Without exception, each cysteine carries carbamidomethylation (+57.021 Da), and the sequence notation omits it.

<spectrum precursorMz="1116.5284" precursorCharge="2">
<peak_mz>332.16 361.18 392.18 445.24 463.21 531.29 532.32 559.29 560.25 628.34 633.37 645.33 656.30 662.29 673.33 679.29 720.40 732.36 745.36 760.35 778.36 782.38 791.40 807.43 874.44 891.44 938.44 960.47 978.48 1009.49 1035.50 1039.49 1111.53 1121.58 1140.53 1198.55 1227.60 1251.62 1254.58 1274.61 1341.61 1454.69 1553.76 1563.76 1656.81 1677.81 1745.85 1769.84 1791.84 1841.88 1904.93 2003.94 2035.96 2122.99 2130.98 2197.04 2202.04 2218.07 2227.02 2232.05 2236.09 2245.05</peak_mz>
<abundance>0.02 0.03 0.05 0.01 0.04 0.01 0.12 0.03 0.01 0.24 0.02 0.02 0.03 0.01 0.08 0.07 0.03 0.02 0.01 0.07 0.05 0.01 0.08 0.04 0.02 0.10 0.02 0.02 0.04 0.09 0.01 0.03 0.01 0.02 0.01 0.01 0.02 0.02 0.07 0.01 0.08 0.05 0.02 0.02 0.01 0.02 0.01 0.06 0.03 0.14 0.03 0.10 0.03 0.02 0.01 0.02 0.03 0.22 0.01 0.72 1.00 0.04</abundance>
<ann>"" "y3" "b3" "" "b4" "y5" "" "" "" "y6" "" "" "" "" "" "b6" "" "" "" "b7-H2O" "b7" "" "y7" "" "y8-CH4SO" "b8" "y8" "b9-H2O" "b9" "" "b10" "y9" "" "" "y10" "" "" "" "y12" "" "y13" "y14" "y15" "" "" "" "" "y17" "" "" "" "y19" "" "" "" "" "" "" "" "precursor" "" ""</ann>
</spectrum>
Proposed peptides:
* DLYAN(+0.98)TVLSGGTTM(+15.99)YPGIADR, about even, 50%
* DLYAN(+0.98)TVLSGGTTM(+15.99)YPGLADR, about even, 50%
Measured neutral mass: 2231.042 Da

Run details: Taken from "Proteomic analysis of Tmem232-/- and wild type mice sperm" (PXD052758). The sample analysed here came from Mus musculus. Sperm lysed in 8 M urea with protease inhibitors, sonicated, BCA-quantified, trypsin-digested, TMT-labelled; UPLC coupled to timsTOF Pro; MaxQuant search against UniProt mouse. Sample details: material: sperm from caudal epididymis; time: 8 weeks old; multiplexed genotypes: Tmem232 knockout and wild type. The sample was digested using trypsin. Instrument = timsTOF Pro. Fragment m/z values are singly charged equivalents where a charge could be assigned, and as recorded otherwise.